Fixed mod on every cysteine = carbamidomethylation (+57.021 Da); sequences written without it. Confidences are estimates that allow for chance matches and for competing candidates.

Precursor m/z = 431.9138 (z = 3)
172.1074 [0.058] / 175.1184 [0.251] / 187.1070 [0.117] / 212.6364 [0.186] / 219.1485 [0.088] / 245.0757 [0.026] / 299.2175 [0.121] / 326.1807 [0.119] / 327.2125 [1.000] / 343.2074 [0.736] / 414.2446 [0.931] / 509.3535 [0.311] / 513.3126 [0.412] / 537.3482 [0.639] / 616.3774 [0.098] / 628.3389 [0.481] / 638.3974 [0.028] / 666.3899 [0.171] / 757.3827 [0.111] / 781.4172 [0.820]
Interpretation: RGLPIEDVAPAR - confident
Monoisotopic mass: 1292.7201 Da
Precursor error: -0.4 ppm
Intensity explained: 95%
Observed mass: 1292.720 Da
Residues the ladder does not order: R1-L3, P10-A11
Interpreted peaks: {"327.21": "b3", "414.24": "y4", "781.42": "b7", "343.21": "y3", "537.35": "b5", "628.34": "y6", "513.31": "y5", "509.35": "a5", "175.12": "y1", "212.64": "b4(2+)", "666.39": "b6", "299.22": "a3", "326.18": "y3-NH3", "757.38": "y7", "172.11": "y3(2+)", "638.40": "a6", "245.08": "internal ED"}

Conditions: Sample details: extract: SP3 protein extraction, tryptic peptides. Digested with trypsin. MS instrument: Q Exactive.